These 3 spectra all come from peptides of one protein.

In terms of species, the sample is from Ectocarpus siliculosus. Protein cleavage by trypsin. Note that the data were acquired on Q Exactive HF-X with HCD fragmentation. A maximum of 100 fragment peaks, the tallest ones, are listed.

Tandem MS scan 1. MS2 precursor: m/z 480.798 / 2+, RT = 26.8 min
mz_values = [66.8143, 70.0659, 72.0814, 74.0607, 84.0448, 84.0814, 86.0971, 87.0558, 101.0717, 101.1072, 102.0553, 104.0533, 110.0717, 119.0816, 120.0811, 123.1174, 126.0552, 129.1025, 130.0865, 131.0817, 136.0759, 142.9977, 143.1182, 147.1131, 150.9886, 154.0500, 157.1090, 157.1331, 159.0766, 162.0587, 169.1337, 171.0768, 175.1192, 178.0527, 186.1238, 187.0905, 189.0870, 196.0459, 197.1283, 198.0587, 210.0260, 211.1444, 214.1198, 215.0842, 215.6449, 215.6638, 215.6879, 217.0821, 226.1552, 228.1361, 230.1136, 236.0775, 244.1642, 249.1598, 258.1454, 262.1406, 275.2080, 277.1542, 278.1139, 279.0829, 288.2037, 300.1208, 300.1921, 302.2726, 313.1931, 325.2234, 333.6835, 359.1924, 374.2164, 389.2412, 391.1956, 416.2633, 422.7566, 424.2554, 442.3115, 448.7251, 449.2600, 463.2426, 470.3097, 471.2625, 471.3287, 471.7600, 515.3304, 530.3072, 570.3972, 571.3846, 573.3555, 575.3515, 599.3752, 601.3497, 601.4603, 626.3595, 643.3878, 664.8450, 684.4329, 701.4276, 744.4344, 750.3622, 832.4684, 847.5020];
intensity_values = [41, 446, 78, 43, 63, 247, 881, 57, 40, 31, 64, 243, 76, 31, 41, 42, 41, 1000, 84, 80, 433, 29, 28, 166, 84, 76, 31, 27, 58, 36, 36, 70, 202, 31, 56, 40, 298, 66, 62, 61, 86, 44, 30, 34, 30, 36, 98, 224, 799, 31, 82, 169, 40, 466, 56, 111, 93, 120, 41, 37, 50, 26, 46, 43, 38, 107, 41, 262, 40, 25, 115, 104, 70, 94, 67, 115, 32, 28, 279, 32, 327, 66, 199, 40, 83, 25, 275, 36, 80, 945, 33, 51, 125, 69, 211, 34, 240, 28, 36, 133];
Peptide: IYNVPVKK
Posterior probability: 0.99
Other contenders: nothing close
Peak assignments: 70.0659 -> imm(P), 72.0814 -> imm(V), 84.0814 -> imm(K-17), 86.0971 -> imm(L/I), 87.0558 -> imm(N), 101.1072 -> imm(K), 129.1025 -> y_1-18, 130.0865 -> y_1-17, 136.0759 -> imm(Y), 147.1131 -> y_1, 249.1598 -> a_2, 275.2080 -> y_2, 277.1542 -> b_2, 325.2234 -> int(PVK), 391.1956 -> b_3, 424.2554 -> y_7(2+), 471.3287 -> y_4, 570.3972 -> y_5, 847.5020 -> y_7

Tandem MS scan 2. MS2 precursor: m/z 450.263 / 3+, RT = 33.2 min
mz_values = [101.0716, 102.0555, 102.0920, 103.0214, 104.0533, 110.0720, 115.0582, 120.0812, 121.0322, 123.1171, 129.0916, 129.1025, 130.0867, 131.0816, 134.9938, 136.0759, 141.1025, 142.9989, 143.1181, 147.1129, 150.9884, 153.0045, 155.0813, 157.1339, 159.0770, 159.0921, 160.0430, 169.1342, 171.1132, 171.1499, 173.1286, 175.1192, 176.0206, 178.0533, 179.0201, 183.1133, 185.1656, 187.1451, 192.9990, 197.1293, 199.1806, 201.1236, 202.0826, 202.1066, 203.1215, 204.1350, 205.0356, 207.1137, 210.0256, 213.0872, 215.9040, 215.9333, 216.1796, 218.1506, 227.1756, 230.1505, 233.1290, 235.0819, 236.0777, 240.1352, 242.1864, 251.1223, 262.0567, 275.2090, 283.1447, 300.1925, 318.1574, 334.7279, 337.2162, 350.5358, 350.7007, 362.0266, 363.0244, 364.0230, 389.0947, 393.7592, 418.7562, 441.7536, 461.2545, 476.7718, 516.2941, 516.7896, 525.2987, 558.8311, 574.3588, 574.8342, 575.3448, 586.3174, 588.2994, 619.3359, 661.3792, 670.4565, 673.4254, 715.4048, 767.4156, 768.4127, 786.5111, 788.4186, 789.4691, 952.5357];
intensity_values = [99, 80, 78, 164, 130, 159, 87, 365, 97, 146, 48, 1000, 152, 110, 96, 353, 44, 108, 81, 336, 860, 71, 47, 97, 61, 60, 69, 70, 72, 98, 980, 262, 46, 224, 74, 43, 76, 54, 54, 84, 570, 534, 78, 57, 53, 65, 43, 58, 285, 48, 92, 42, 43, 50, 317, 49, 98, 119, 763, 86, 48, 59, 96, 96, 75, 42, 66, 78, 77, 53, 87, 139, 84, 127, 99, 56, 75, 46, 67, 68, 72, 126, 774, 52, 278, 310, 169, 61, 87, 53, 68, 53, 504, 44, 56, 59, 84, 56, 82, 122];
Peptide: SIVPYKRPNFK
Posterior probability: 0.99
Other contenders: nothing close
Peak assignments: 120.0812 -> imm(F), 129.1025 -> y_1-18, 130.0867 -> y_1-17, 136.0759 -> imm(Y), 147.1129 -> y_1, 173.1286 -> a_2, 183.1133 -> b_2-18, 201.1236 -> b_2, 300.1925 -> b_3, 350.5358 -> y_8(3+), 476.7718 -> y_7(2+), 516.7896 -> y_8-17(2+), 525.2987 -> y_8(2+), 574.8342 -> y_9(2+), 661.3792 -> y_5, 789.4691 -> y_6, 952.5357 -> y_7

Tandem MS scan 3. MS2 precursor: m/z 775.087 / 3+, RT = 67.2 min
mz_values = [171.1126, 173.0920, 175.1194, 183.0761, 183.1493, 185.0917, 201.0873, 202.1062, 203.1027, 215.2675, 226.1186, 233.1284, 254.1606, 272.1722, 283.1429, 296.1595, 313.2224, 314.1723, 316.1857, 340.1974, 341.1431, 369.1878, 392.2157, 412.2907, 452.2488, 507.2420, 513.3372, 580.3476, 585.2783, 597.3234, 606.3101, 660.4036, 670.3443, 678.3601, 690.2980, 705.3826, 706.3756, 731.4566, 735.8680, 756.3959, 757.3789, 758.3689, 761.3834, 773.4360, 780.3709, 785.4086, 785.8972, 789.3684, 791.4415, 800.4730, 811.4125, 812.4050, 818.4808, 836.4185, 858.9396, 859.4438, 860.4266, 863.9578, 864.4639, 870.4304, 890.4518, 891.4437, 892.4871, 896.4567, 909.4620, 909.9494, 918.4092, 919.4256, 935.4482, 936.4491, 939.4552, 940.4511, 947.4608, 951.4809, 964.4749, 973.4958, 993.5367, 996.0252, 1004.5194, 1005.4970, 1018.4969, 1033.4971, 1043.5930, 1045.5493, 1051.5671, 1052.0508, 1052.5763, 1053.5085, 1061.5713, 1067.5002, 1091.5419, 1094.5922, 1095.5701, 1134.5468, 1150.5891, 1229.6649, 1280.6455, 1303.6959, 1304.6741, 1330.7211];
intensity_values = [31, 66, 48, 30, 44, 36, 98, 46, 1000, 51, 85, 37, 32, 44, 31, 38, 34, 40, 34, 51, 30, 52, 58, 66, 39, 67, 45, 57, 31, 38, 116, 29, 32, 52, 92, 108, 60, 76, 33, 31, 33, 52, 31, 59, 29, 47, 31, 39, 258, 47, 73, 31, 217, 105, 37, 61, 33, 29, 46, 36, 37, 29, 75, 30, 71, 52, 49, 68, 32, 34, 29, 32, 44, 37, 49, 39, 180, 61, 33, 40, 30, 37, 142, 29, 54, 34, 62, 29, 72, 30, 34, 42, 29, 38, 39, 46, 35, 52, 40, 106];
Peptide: KAIVTFASPQWTPNKGPPSLPS
Posterior probability: 0.99
Other contenders: nothing close
Peak assignments: 185.0917 -> y_2-18, 203.1027 -> y_2, 313.2224 -> b_3, 316.1857 -> y_3, 340.1974 -> int(PNK), 412.2907 -> b_4, 513.3372 -> b_5, 597.3234 -> y_6, 660.4036 -> b_6, 705.3826 -> b_13-18(2+), 731.4566 -> b_7, 800.4730 -> b_8-18, 818.4808 -> b_8, 863.9578 -> b_16(2+), 864.4639 -> b_16(2+) iso1, 947.4608 -> y_18-18(2+), 993.5367 -> y_10, 996.0252 -> b_19-17(2+), 1004.5194 -> b_19(2+), 1043.5930 -> b_10, 1052.5763 -> b_20-17(2+), 1094.5922 -> y_11, 1229.6649 -> b_11, 1280.6455 -> y_12, 1330.7211 -> b_12
Likely interfering peptide: EALMTTVHAMTATQMVVDGTSK/3 at m/z 774.71, with 201.0873 -> b_2, 314.1723 -> b_3, 392.2157 -> y_4, 507.2420 -> y_5, 606.3101 -> y_6, 836.4185 -> y_8, 964.4749 -> y_9

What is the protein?
Large ribosomal subunit protein uL23m (Esi_0150_0070, D7FL11).

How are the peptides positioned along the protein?
IYNVPVKK (46-53), SIVPYKRPNFK (71-81), KAIVTFASPQWTPNKGPPSLPS (82-103).

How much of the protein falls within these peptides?
The sequence coverage is 41 of 103 residues, equal to 40%.